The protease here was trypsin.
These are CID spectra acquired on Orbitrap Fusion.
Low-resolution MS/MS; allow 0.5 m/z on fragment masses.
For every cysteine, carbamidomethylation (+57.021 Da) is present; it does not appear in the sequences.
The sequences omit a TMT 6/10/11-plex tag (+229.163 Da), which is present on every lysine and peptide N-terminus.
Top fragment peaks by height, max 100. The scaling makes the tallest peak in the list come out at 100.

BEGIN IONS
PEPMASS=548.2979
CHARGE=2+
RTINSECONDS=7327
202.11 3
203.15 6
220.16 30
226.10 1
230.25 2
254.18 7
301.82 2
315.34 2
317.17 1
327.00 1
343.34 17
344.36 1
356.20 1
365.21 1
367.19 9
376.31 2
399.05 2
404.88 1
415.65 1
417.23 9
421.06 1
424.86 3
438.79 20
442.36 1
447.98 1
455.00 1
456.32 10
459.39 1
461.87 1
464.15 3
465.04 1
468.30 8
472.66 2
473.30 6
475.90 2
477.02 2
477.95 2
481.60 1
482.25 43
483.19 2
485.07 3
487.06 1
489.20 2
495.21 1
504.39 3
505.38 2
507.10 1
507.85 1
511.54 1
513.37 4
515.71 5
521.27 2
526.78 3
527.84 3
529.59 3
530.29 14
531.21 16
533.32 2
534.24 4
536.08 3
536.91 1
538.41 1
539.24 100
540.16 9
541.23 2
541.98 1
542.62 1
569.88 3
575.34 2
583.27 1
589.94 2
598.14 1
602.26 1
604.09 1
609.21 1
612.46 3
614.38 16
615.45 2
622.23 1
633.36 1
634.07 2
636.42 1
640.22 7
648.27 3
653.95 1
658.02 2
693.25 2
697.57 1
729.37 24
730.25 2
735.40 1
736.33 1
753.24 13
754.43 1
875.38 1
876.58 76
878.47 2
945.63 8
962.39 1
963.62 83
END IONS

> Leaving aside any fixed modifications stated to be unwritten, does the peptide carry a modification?
The answer is no.

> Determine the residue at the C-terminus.
Asparagine [N].

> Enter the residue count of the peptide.
Residue count: 8.

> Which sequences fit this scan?
LLGTDFSN (confidence 99%)

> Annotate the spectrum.
539.24 -> precursor-18^2 | 963.62 -> b7 | 876.58 -> b6 | 482.25 -> y4 | 220.16 -> y2 | 729.37 -> b5 | 343.34 -> b1 | 614.38 -> b4 | 753.24 -> y7 | 456.32 -> b2 | 367.19 -> y3 | 945.63 -> b7-18 | 640.22 -> y6 | 203.15 -> y2-17 | 513.37 -> b3 | 202.11 -> y2-18 | 464.15 -> y4-18 | 615.45 -> b4 isotope | 730.25 -> b5 isotope | 483.19 -> y4 isotope | 754.43 -> y7 isotope

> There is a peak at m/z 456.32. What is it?
At m/z 456.32 the ion is b2, which denotes the first 2 residues (LL), charge 1+.

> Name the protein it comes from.
glycine dehydrogenase (aminomethyl-transferring) (PAPYR_3126, A0ABQ8UMW0), residues 152 to 159; it is shared, with other genes numbering 1.